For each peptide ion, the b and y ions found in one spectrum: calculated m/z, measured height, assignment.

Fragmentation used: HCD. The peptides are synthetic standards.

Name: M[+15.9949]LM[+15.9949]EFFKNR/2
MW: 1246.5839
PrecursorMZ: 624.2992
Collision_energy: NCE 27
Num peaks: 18
175.119 26 y1
261.127 54 b2
289.162 52 y2
408.162 40 b3
417.257 51 y3
420.722 3 y6++
494.239 83 y7++
537.205 24 b4
550.781 41 y8++
564.325 74 y4
684.273 16 b5
711.394 75 y5
831.342 11 b6
840.436 100 y6
959.437 3 b7
987.472 94 y7
1073.479 4 b8
1100.556 10 y8

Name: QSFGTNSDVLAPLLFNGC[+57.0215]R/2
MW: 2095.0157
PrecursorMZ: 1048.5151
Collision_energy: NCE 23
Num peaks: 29
175.119 5 y1
216.098 1 b2
335.150 7 y2
363.166 2 b3
392.171 5 y3
420.188 1 b4
506.214 11 y4
521.235 1 b5
635.278 3 b6
653.282 17 y5
722.310 1 b7
766.366 9 y6
837.337 4 b8
867.436 1 y16++
879.451 1 y7
936.406 9 b9
940.970 9 y17++
976.503 100 y8
984.486 1 y18++
1047.540 45 y9
1049.490 90 b10
1120.527 22 b11
1160.625 23 y10
1259.693 5 y11
1330.664 2 b13
1374.720 4 y12
1443.748 3 b14
1461.752 4 y13
1575.795 3 y14

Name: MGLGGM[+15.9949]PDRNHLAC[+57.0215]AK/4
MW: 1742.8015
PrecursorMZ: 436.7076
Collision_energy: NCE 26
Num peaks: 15
147.113 14 y1
189.069 16 b2
218.150 3 y2
378.181 8 y3
443.545 4 y11+++
449.218 24 y4
462.552 4 y12+++
481.559 38 y13+++
485.256 10 y8++
519.254 24 y14+++
538.261 34 y15+++
562.302 12 y5
591.296 66 y10++
693.324 14 y12++
721.835 100 y13++

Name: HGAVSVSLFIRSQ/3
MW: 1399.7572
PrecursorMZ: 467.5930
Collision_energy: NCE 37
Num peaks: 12
195.088 36 b2
234.108 6 y2
266.125 20 b3
365.193 32 b4
390.210 25 y3
452.225 31 b5
503.294 66 y4
551.294 6 b6
638.326 9 b7
650.362 100 y5
763.446 19 y6
850.478 22 y7

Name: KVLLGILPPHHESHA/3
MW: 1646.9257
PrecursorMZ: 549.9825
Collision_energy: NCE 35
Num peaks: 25
227.114 12 y2
228.171 14 b2
290.627 6 y5++
314.146 14 y3
341.255 11 b3
359.157 14 y6++
407.683 16 y7++
443.188 10 y4
454.339 7 b4
456.210 97 y8++
511.360 12 b5
512.752 12 y9++
580.247 35 y5
597.804 13 y11++
624.444 26 b6
654.346 6 y12++
710.888 5 y13++
717.306 32 y6
737.528 19 b7
760.423 3 y14++
814.359 41 y7
911.412 100 y8
1024.496 14 y9
1194.601 8 y11
1307.686 2 y12

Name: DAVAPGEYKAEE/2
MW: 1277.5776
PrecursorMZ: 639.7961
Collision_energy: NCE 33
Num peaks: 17
148.060 66 y1
187.071 59 b2
277.103 10 y2
286.140 100 b3
348.140 2 y3
357.177 20 b4
461.711 70 y8++
476.235 28 y4
497.230 8 y9++
511.251 4 b6
639.298 43 y5
640.294 21 b7
768.341 8 y6
825.362 22 y7
922.415 94 y8
993.452 19 y9
1092.521 2 y10